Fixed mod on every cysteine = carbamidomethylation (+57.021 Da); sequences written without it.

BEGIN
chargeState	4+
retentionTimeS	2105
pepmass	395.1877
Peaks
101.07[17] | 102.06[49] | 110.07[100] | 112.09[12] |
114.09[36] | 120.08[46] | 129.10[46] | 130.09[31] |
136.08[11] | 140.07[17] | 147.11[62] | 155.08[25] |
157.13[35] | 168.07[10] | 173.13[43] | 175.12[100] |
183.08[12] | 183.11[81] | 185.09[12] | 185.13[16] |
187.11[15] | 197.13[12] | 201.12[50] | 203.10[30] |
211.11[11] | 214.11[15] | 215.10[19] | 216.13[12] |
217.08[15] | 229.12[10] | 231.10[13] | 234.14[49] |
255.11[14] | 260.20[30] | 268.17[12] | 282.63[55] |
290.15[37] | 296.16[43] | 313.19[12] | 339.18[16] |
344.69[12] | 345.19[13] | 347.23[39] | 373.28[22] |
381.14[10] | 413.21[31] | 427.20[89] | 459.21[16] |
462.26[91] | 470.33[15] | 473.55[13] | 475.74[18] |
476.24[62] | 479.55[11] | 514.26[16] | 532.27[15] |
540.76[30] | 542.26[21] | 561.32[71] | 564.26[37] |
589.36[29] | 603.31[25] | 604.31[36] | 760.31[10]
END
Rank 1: [+27.9949]-LDRETEELHHDR
P(correct): 80%
Competing matches: nothing close
Measured neutral mass: 1576.722 Da
Identified fragments: imm. E 102.06 | imm. H 110.07 | imm. R-NH3 112.09 | a1 114.09 | y1 175.12 | y3(2+) 214.11 | a2 229.12 | y4(2+) 282.63 | y2 290.15 | y5(2+) 339.18 | b3 413.21 | y3 427.20 | y7-H2O(2+) 459.21 | y11(3+) 479.55 | a4 514.26 | b4 542.26 | y4 564.26

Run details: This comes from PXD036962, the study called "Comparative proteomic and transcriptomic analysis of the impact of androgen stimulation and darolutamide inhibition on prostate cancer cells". Species of origin: Homo sapiens. Sample details: strain: VCaP; material: prostate cancer cell line. enzyme=trypsin. Measured on Q Exactive Plus (HCD).